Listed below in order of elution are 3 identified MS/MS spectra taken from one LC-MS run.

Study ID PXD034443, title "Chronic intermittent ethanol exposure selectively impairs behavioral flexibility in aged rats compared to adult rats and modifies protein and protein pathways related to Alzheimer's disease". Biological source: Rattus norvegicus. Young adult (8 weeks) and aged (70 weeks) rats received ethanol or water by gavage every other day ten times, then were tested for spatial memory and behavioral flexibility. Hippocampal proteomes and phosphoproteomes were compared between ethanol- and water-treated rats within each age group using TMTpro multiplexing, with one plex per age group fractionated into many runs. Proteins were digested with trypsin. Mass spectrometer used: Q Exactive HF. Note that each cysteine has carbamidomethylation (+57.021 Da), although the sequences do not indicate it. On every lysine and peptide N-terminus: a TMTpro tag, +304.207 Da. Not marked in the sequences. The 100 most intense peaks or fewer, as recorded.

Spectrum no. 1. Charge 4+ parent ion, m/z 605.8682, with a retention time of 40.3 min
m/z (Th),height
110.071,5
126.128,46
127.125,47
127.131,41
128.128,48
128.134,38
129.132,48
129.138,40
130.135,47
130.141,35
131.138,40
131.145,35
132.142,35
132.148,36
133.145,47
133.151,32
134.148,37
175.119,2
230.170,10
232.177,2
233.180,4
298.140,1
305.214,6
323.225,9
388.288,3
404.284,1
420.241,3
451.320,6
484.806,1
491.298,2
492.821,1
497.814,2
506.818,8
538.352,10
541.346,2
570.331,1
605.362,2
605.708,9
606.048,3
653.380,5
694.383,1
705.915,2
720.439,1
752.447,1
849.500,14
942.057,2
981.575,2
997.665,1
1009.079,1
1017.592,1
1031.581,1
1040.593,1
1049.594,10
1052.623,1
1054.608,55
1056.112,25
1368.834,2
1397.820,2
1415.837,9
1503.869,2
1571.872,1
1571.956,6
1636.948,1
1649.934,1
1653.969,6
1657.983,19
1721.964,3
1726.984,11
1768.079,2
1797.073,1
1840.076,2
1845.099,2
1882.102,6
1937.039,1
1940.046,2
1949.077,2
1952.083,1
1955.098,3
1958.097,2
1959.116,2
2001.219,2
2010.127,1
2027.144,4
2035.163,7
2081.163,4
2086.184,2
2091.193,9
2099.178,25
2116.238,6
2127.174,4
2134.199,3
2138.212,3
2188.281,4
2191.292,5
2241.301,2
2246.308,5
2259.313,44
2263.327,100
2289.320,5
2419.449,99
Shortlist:
1. DKEASKPVDSK, probability 90%
Share of listed intensity explained: 55%
Bonds covered: 9 of 10
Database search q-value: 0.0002
Annotated peaks: y1 at 451.320, y2 at 538.352, y3 at 653.380, y4 at 752.447, y5 at 849.500, y7 at 1368.834, y8²⁺ at 720.439, y10 at 2001.219, b1 at 420.241, b3²⁺ at 491.298, b4 at 1052.623, b5²⁺ at 570.331, b6 at 1571.956, b8 at 1768.079, b9²⁺ at 942.057, tag ion at 305.214, reporter at 126.128, reporter at 127.125, reporter at 127.131, reporter at 128.128, reporter at 128.134, reporter at 129.132, reporter at 129.138, reporter at 130.135, reporter at 130.141, reporter at 131.138, reporter at 131.145, reporter at 132.142, reporter at 132.148, reporter at 133.145, reporter at 133.151, reporter at 134.148

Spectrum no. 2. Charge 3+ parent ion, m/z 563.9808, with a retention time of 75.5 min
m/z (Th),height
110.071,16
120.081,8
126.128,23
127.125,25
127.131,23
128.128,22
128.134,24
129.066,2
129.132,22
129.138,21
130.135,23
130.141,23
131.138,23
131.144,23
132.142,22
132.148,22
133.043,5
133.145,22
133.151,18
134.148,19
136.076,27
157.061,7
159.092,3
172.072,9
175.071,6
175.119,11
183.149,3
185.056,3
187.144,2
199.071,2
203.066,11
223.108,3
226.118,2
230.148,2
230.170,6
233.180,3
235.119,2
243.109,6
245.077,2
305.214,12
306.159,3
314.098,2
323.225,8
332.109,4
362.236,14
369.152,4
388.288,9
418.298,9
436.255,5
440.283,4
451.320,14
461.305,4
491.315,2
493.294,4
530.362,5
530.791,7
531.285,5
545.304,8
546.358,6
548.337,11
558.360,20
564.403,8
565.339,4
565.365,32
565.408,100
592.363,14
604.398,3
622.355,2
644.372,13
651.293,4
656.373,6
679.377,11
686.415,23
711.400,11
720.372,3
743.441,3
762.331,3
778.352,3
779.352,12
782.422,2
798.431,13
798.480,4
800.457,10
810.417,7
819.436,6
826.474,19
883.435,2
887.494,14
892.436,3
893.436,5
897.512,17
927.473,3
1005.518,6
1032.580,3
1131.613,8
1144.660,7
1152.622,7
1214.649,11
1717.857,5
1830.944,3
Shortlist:
1. GPVQLIQQSEMR, probability 90%
Share of listed intensity explained: 42%
Bonds covered: 6 of 11
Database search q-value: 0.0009
Annotated peaks: y1 at 175.119, y2 at 306.159, y6 at 778.352, b1 at 362.236, b3 at 558.360, b4 at 686.415, a3 at 530.362, tag ion at 305.214, reporter at 126.128, reporter at 127.125, reporter at 127.131, reporter at 128.128, reporter at 128.134, reporter at 129.132, reporter at 129.138, reporter at 130.135, reporter at 130.141, reporter at 131.138, reporter at 131.144, reporter at 132.142, reporter at 132.148, reporter at 133.145, reporter at 133.151, reporter at 134.148
Likely interfering peptide: MVSGMYM(ox)GELVR [z=3] - b3 at 622.355, b4 at 679.377, y6 at 720.372, b5 at 810.417, y7 at 883.435

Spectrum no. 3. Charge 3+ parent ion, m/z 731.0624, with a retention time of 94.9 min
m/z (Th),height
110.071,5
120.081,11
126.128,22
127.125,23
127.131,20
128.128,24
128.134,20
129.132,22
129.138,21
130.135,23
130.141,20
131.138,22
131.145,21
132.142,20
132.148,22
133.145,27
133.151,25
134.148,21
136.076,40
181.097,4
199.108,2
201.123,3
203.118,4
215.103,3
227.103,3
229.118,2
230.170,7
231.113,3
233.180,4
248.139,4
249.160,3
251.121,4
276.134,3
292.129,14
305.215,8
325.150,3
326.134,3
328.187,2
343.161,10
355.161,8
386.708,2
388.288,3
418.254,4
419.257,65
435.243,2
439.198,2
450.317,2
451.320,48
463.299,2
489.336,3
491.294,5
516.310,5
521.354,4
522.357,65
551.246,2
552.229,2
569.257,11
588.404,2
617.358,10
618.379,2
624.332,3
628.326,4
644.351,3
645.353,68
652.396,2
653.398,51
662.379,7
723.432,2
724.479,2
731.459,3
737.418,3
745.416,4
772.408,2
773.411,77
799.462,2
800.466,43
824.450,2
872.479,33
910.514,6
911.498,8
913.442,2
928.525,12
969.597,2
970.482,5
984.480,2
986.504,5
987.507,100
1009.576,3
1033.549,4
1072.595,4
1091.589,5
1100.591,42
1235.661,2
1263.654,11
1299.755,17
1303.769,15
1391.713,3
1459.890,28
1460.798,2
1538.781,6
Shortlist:
1. NPEQVDLYQFMAK, probability 99%
Share of listed intensity explained: 86%
Bonds covered: 12 of 12
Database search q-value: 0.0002
Annotated peaks: y1 at 451.320, y2 at 522.357, y3 at 653.398, y4 at 800.466, y5 at 928.525, y6 at 1091.589, b1 at 419.257, b2 at 516.310, b3 at 645.353, b4 at 773.411, b5 at 872.479, b6 at 987.507, b7 at 1100.591, b8 at 1263.654, b9 at 1391.713, b10 at 1538.781, y5-NH3 at 911.498, b3-NH3 at 628.326, b6-NH3 at 970.482, a3 at 617.358, a4 at 745.416, a7 at 1072.595, a8 at 1235.661, int PE-CO at 199.108, int DL-CO at 201.123, int VD at 215.103, int PE at 227.103, int DL at 229.118, int QF-CO at 248.139, int QF at 276.134, int YQ at 292.129, int VDL at 328.187, int QVD at 343.161, int PEQ at 355.161, int YQF at 439.198, int PEQVD at 569.257, immonium F at 120.081, immonium Y at 136.076, tag ion at 305.215, reporter at 126.128, reporter at 127.125, reporter at 127.131, reporter at 128.128, reporter at 128.134, reporter at 129.132, reporter at 129.138, reporter at 130.135, reporter at 130.141, reporter at 131.138, reporter at 131.145, reporter at 132.142, reporter at 132.148, reporter at 133.145, reporter at 133.151, reporter at 134.148